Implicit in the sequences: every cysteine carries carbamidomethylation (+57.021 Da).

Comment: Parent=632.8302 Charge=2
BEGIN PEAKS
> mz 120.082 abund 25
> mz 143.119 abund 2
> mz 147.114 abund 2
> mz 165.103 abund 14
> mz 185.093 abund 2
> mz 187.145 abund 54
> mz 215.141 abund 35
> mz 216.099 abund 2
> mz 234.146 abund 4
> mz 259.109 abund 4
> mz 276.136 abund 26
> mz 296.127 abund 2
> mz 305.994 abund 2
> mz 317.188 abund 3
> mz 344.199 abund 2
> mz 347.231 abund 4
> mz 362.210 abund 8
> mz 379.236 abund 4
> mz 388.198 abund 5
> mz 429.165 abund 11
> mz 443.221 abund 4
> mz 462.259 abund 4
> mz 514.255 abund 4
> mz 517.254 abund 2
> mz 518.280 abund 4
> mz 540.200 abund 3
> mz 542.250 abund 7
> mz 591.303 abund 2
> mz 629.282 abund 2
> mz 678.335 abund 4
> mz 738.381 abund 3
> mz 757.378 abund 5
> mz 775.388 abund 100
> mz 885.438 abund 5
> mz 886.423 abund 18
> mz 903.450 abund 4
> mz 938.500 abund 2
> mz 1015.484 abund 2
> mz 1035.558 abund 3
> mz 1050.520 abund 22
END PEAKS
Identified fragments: imm. F (120.082), y1 (147.114), internal PS (185.093), a2 (187.145), b2 (215.141), y2 (234.146), internal FQ (276.136), b3-H2O (344.199), y3 (347.231), b3 (362.210), y7++ (388.198), internal PSED (429.165), y8-H2O++ (443.221), y4 (462.259), y9-NH3++ (517.254), internal PSEDI (542.250), y5 (591.303), internal PSEDIS (629.282), y6 (678.335), y7-H2O (757.378), y7 (775.388), y8-H2O (885.438), y8-NH3 (886.423), y8 (903.450), y9 (1050.520)
Leading candidate: TLFQPSEDISK
How sure: 99%
Other candidates: n/a
Elemental formula: C56H89N13O20
Precursor mass error: +8.8 ppm
Share of listed intensity explained: 87%
Cleavages seen: 9 of 10
Source protein: Protocadherin beta-16 (PCDHB16, Q9NRJ7)
Organism: Homo sapiens
Neutral mass: 1263.646 Da
Order not fixed by the main ion series: T1-L2

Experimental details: Organism of origin: Homo sapiens. Frag. method: HCD.